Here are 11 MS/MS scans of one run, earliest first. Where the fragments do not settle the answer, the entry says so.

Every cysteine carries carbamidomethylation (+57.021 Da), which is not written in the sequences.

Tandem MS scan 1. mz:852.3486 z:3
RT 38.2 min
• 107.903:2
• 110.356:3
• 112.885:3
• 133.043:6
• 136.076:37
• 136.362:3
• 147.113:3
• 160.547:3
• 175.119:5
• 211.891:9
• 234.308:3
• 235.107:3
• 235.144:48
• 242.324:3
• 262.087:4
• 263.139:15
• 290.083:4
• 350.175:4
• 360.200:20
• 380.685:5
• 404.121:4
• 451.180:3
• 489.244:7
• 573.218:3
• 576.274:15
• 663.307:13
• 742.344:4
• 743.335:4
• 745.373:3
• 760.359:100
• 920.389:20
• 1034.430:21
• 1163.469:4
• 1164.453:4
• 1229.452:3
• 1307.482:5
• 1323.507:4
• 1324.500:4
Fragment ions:
  133.043 immonium C(cam)
  136.076 immonium Y
  175.119 y1
  235.107 internal SF
  235.144 a2
  262.087 internal CE-CO
  263.139 b2
  290.083 internal CE
  350.175 b3
  360.200 y3
  380.685 y7(2+)
  404.121 internal CEN
  451.180 internal SFDT
  489.244 y4
  576.274 y5
  663.307 y6
  742.344 y7-H2O
  743.335 y7-NH3
  760.359 y7
  920.389 y8
  1034.430 y9
  1163.469 y10
  1323.507 y11
  1324.500 y11 isotope
Best match: YVSFDTTSNSQCENCPSSEGQR picked at isotope +2
P(correct): 98%
Other candidates: nothing close
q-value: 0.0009

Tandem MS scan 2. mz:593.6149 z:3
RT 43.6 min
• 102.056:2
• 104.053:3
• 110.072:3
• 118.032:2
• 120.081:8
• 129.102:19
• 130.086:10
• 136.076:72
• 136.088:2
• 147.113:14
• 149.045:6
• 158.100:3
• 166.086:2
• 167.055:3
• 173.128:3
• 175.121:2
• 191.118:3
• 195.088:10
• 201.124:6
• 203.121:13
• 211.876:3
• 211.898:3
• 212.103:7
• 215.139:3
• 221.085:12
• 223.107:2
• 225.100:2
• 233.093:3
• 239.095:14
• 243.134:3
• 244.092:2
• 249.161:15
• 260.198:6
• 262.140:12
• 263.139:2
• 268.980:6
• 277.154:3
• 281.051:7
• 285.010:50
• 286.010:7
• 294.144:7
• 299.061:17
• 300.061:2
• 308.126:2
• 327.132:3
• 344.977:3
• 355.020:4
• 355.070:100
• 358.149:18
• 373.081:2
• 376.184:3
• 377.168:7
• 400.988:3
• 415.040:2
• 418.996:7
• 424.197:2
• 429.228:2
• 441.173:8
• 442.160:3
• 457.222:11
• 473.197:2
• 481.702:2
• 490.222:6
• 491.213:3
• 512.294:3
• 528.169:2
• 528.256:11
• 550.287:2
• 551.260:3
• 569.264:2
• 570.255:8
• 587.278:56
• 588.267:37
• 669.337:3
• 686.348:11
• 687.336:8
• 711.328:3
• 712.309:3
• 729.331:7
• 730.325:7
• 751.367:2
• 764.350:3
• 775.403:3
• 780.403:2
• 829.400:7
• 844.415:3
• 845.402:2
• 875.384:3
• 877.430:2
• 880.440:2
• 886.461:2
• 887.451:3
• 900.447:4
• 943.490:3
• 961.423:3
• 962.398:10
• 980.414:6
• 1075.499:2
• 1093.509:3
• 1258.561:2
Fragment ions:
  110.072 immonium H
  129.102 y1-H2O
  130.086 y1-NH3
  136.076 immonium Y
  147.113 y1
  173.128 internal SL-CO
  195.088 b2
  201.124 internal SL
  212.103 internal PN
  262.140 y2
  263.139 internal YV
  294.144 y5(2+)
  358.149 b3
  376.184 y3
  429.228 a4
  441.173 internal PNND
  457.222 b4
  473.197 y4-NH3
  481.702 b9-H2O(2+)
  490.222 y4
  528.256 b5
  569.264 y5-H2O
  570.255 y5-NH3
  587.278 y5
  588.267 b11-NH3(2+)
  686.348 y6
  712.309 b7-H2O
  730.325 b7
  875.384 b8-H2O
  886.461 y8
  962.398 b9-H2O
  980.414 b9
  1075.499 b10-H2O
  1093.509 b10
Best match: GHYVAN[Deamidated]SYSLVPNNDK
P(correct): 80%
Other candidates: something unlisted (20%)

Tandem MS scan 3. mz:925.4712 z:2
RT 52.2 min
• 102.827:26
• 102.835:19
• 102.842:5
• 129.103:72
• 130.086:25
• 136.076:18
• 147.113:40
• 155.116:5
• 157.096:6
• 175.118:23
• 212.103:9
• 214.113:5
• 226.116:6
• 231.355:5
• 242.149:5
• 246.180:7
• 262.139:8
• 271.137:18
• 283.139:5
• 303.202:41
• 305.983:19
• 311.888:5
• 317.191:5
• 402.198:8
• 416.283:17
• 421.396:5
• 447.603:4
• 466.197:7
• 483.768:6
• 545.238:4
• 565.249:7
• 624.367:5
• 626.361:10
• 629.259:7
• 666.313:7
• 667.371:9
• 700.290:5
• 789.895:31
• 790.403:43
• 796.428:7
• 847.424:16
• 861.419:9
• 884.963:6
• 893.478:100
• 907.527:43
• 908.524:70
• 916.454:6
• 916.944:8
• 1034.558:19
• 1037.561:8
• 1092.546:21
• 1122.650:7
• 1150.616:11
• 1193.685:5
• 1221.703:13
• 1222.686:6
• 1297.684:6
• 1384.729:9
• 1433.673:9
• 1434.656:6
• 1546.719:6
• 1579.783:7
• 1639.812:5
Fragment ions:
  129.103 a2
  130.086 y1-NH3
  136.076 immonium Y
  147.113 y1
  157.096 b2
  242.149 internal ALG
  246.180 y2
  271.137 b3
  283.139 internal PNA
  303.202 y3
  416.283 y4
  789.895 y15(2+)
  790.403 y15(2+) isotope
  916.454 prec-NH3(2+)
  1034.558 y10
  1433.673 b14
  1546.719 b15
Best match: GVNPNAFDGRGNYALGVK picked at isotope +1
P(correct): 85%
Other candidates: something unlisted (15%)
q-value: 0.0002

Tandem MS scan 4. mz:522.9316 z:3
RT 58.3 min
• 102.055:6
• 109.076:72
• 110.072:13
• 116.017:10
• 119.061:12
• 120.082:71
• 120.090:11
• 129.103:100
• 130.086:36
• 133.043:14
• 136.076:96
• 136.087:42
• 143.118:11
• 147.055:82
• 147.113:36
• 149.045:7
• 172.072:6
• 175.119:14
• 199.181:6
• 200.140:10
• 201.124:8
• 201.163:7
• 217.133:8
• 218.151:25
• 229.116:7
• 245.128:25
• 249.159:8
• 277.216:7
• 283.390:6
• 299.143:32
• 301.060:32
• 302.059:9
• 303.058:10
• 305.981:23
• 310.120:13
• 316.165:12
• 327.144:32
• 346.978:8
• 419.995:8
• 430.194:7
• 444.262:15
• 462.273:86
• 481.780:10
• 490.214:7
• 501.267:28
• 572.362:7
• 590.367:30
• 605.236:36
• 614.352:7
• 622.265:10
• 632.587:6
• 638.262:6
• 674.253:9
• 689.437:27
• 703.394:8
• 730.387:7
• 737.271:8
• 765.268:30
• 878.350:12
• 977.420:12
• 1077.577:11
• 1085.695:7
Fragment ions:
  110.072 immonium H
  120.082 immonium F
  129.103 y1-H2O
  130.086 y1-NH3
  133.043 immonium C(cam)
  136.076 immonium Y
  136.087 a1
  147.113 y1
  200.140 y2-H2O
  201.124 y2-NH3
  217.133 internal PF-CO
  218.151 y2
  245.128 internal PF
  316.165 internal PFA
  327.144 b2
  444.262 y4-H2O
  462.273 y4
  481.780 y8(2+)
  490.214 b3
  590.367 y5
  605.236 b4
  689.437 y6
  737.271 a5
  765.268 b5
  878.350 b6
  977.420 b7
  1077.577 y9
Best match: [Delta:H(2)C(2)]-HYYDCIVKPFAK
P(correct): 75%
Other candidates: something unlisted (25%)

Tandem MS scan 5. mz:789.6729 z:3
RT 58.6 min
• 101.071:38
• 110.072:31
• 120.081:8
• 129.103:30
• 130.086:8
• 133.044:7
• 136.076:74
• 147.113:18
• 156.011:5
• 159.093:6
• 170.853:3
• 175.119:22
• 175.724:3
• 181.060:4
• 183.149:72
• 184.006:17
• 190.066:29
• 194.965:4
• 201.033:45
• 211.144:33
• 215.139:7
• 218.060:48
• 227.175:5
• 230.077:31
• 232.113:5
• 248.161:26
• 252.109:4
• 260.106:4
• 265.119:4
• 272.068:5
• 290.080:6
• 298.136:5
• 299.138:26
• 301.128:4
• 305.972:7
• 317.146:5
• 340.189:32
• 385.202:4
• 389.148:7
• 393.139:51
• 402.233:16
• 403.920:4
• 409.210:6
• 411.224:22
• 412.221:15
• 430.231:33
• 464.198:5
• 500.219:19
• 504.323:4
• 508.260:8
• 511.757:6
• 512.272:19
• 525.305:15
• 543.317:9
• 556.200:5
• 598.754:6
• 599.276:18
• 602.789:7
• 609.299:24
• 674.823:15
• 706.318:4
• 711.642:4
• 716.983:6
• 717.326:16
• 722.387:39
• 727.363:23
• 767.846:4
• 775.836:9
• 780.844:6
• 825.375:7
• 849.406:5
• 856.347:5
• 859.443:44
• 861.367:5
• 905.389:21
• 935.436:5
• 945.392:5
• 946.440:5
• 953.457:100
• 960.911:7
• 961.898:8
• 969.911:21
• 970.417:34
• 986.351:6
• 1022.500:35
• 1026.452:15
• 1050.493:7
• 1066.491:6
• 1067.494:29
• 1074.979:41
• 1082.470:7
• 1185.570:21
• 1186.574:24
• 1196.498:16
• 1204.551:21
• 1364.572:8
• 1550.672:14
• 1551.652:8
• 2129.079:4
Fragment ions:
  101.071 immonium Q
  110.072 immonium H
  129.103 y1-H2O
  130.086 y1-NH3
  133.044 immonium C(cam)
  136.076 immonium Y
  147.113 y1
  159.093 immonium W
  190.066 a2
  218.060 b2
  248.161 y2
  299.138 internal SQT-H2O
  317.146 internal SQT
  340.189 internal PLE
  389.148 internal ECV
  411.224 y3
  500.219 internal CPLE
  512.272 y4
  602.789 y10(2+)
  727.363 y6
  775.836 y12(2+)
  825.375 y13(2+)
  905.389 y14(2+)
  953.457 y8
  960.911 y15-H2O(2+)
  969.911 y15(2+)
  970.417 y15(2+) isotope
  1026.452 y16(2+)
  1067.494 y9
  1074.979 y17(2+)
  1204.551 y10
  1550.672 y12
Best match: GCPLECVWCHNPESQTYTK picked at isotope +1
P(correct): 99%
Other candidates: nothing close
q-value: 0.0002

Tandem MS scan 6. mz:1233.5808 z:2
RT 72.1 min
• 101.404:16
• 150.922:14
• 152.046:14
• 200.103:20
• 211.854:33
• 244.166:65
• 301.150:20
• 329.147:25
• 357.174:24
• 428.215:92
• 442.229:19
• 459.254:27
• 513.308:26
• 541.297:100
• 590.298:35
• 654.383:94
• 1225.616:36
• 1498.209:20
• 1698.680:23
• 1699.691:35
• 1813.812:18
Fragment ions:
  200.103 b3
  244.166 y2
  301.150 a4
  329.147 b4
  428.215 b5
  442.229 y5-NH3
  459.254 y5
  541.297 b6
  590.298 y6
  654.383 b7
  1698.680 y16
  1699.691 y16 isotope
Best match: AGAEVILIGNCTDCSNTVMGSAPK picked at isotope +1
P(correct): 90%
Other candidates: nothing close
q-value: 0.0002

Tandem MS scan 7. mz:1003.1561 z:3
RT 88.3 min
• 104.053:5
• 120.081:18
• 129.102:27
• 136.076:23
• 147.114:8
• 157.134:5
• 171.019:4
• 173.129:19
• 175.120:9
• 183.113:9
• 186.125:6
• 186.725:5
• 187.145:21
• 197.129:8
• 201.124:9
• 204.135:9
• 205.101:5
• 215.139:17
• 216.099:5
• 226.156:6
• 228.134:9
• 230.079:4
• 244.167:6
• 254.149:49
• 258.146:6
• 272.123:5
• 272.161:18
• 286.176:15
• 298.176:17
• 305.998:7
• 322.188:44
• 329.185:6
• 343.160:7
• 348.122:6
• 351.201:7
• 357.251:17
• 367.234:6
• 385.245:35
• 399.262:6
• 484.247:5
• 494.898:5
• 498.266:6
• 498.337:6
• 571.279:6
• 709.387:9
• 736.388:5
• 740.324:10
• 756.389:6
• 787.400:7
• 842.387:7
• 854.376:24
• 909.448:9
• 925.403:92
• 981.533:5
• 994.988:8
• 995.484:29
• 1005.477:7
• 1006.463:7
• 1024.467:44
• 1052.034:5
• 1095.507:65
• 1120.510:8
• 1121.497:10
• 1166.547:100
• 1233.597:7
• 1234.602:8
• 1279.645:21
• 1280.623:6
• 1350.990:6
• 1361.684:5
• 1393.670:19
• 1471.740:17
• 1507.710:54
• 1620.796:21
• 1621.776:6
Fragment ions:
  104.053 immonium M
  120.081 immonium F
  129.102 y1-H2O
  136.076 immonium Y
  147.114 y1
  186.125 y2-H2O
  187.145 a2
  197.129 b2-H2O
  204.135 y2
  215.139 b2
  298.176 b3-H2O
  351.201 y3
  498.266 y4
  994.988 y17(2+)
  995.484 y17(2+) isotope
  1005.477 y8
  1120.510 y9
  1233.597 y10
  1234.602 y10 isotope
  1361.684 y11
Best match: ITTMDLNDIPKTEDGKIDYTQDFFGK picked at isotope +2
P(correct): 70%
Other candidates: ITTMDLN[Deamidated]DIPKTEDGKIDYTQDFFGK picked at isotope +1 (20%)

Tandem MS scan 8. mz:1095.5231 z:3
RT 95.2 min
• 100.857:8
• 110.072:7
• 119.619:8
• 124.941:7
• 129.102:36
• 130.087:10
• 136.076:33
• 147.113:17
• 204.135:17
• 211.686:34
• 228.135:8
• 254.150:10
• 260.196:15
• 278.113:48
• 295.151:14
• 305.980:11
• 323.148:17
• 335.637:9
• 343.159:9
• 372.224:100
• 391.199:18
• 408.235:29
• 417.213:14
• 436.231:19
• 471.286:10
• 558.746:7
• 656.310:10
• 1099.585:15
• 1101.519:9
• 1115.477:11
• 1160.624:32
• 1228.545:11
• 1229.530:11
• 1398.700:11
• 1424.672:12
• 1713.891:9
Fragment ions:
  110.072 immonium H
  129.102 y1-H2O
  130.087 y1-NH3
  136.076 immonium Y
  147.113 y1
  260.196 y2
  295.151 a4
  323.148 b4
  343.159 internal LDN
  408.235 a5
  436.231 b5
  656.310 b7
  1115.477 b11
  1228.545 b12
  1398.700 y11
  1424.672 y24(2+)
  1713.891 y14
Best match: AGGHLGYSNEELDNIDSIDYDKEFVEILK picked at isotope +1
P(correct): 85%
Other candidates: something unlisted (15%)
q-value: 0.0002

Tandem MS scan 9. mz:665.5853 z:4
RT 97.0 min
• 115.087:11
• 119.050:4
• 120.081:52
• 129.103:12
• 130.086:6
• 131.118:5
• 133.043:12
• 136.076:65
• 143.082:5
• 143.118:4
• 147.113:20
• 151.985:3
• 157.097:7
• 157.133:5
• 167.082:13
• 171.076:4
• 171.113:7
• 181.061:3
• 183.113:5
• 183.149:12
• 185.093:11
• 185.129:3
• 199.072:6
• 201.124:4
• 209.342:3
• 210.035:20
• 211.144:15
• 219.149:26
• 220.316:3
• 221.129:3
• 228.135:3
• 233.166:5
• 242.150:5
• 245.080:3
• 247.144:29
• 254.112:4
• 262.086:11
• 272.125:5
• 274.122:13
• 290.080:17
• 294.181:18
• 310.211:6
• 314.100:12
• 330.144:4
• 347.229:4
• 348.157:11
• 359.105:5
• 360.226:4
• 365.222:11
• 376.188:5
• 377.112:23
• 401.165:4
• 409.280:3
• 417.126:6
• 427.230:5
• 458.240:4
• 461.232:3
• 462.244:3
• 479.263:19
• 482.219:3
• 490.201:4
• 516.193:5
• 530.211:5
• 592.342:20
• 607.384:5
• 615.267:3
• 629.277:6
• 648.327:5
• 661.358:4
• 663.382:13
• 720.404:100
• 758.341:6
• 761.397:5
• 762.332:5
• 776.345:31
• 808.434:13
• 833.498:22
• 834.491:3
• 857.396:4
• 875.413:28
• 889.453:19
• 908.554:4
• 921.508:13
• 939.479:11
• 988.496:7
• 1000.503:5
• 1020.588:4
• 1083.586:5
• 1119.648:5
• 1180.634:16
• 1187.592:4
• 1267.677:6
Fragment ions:
  120.081 immonium F
  129.103 y1-H2O
  130.086 y1-NH3
  133.043 immonium C(cam)
  136.076 immonium Y
  143.118 internal IG-CO
  147.113 y1
  157.097 internal SP-CO
  157.133 internal AI-CO
  167.082 internal SP-H2O
  171.113 internal IG
  183.113 y3(2+)
  185.093 internal SP
  185.129 internal AI
  219.149 a2
  228.135 internal IN
  242.150 internal IGA
  247.144 b2
  262.086 internal CE-CO
  272.125 internal GDV
  274.122 internal LC
  290.080 internal CE
  294.181 y2
  330.144 internal PSY-H2O
  348.157 internal PSY
  359.105 internal CES-H2O
  360.226 b3
  365.222 y3
  376.188 internal FID
  377.112 internal CES
  401.165 internal EGDV
  417.126 internal DEGD
  479.263 y4
  592.342 y5
  663.382 y6
  720.404 y7
  758.341 b7-H2O
  776.345 b7
  857.396 b8-H2O
  875.413 b8
  988.496 b9
  1083.586 y10
  1180.634 y11
  1267.677 y12
Best match: VFIDEGDVILCESPSYIGAINAFK picked at isotope +2
P(correct): 99%
Other candidates: nothing close
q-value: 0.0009

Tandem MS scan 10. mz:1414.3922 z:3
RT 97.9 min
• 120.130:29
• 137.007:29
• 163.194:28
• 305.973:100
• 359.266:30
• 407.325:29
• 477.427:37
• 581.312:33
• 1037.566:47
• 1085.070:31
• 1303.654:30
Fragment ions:
  359.266 y3
  1037.566 y9
  1085.070 b21(2+)
Best match: QAIDGDTAQVGPQIAEHLNLPSITYAEEIKTEGEYVLVK picked at isotope +1
P(correct): 45%
Other candidates: QAIDGDTAQVGPQIAEHLN[Deamidated]LPSITYAEEIKTEGEYVLVK (5%); something unlisted (50%)

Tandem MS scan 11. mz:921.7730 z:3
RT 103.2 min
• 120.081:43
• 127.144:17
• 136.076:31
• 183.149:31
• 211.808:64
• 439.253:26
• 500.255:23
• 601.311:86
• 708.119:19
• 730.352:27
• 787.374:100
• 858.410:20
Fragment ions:
  120.081 immonium F
  136.076 immonium Y
  500.255 y5
  601.311 y6
  730.352 y7
  787.374 y8
  858.410 y9
Best match: IAPIIDYFNLMSYDFTAGETGPNGR picked at isotope +1
P(correct): 35%
Other candidates: IAPIIDYFN[Deamidated]LMSYDFTAGETGPNGR (20%); something unlisted (45%)

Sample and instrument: Taxonomy: Clostridioides difficile 630. Conditions of this sample: strain: 630; material: spores; extract: total spore proteins, urea 8 M. The proteins underwent trypsin digestion. Tandem mass spectra were obtained on Q Exactive HF by means of HCD fragmentation.